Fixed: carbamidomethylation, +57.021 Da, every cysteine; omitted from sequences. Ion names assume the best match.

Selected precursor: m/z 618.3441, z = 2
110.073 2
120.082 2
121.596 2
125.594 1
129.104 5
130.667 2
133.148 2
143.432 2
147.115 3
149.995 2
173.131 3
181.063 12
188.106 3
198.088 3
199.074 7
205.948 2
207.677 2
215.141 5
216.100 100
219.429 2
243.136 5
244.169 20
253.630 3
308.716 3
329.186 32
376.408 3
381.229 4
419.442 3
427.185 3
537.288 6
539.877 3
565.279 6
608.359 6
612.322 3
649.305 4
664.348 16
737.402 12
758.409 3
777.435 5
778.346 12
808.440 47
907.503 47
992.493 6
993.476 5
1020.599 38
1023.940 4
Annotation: 147.115 = y1; 244.169 = y2; 381.229 = y3; 608.359 = y5; 737.402 = y6; 808.440 = y7; 907.503 = y8; 1020.599 = y9; 216.100 = b2; 329.186 = b3; 129.104 = y1-H2O; 198.088 = b2-H2O; 199.074 = b2-NH3; 188.106 = a2; 110.073 = imm H
Proposed peptide: SQIVAENLHPK
Estimated confidence: very high
Modified residues: none
Elemental formula: C54H90N16O17
Calculated monoisotopic mass: 1234.6670 Da
Explained intensity: 71%
Backbone bonds with an ion: 8 of 10
From protein: Torsin-1B (TOR1B, O14657)
Residues: 119-129
Measured neutral mass: 1234.674 Da

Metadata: The sample comes from Homo sapiens. Fragmented by HCD.